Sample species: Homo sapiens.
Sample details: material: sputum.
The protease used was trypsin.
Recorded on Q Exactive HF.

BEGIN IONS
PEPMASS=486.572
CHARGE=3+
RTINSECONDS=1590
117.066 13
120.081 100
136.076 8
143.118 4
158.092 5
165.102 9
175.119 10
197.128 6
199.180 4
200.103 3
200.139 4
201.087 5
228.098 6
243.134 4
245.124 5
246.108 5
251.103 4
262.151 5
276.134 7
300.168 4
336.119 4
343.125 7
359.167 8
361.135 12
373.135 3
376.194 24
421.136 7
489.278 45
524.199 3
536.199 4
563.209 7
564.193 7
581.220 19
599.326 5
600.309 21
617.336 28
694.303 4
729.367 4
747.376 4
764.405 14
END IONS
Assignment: [+57.0215]-STDYGIFQINSR (favoured, 75%)
Fragment matches: imm F 120.081, y4 489.278, y5 617.336, y3 376.194, y5-NH3 600.309, b5 581.220, y6 764.405, a1 117.066, b3 361.135, y1 175.119, y3-NH3 359.167, imm Y 136.076, internal-FQ 276.134, b5-H2O 563.209, b3-H2O 343.125, b2-H2O 228.098, y2 262.151, b2 246.108, y1-NH3 158.092, y2-NH3 245.124, y5-H2O 599.326, y5-H2O++ 300.168, y6-NH3 747.376, internal-DYG 336.119, b6 694.303, b4 524.199